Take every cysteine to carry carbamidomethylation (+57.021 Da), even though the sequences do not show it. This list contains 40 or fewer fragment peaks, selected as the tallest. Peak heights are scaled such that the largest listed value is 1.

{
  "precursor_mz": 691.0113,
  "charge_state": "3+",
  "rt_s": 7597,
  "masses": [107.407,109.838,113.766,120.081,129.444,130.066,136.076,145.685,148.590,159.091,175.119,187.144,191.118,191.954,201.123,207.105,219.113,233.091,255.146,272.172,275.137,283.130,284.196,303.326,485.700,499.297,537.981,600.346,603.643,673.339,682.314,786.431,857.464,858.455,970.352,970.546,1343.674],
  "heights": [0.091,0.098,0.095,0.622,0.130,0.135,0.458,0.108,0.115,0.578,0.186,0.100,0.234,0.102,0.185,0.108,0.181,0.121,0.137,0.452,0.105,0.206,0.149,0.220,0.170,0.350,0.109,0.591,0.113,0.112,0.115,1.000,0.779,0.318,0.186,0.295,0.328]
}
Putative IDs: {"FASTDSEYSLLAWTNIPR": "65%", "FASTDSEYSLLAWTNLPR": "25%"}
Measured neutral mass: 2070.012 Da
Peak labels for the leading candidate: 120.081 = Imm-F, 136.076 = Imm-Y, 159.091 = Imm-W, 175.119 = y1, 191.118 = a2, 201.123 = int SL, 219.113 = b2, 255.146 = y2-NH3, 272.172 = y2, 499.297 = y4, 600.346 = y5, 786.431 = y6, 857.464 = y7, 970.546 = y8

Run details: enzyme=trypsin. Method used for fragmentation: HCD.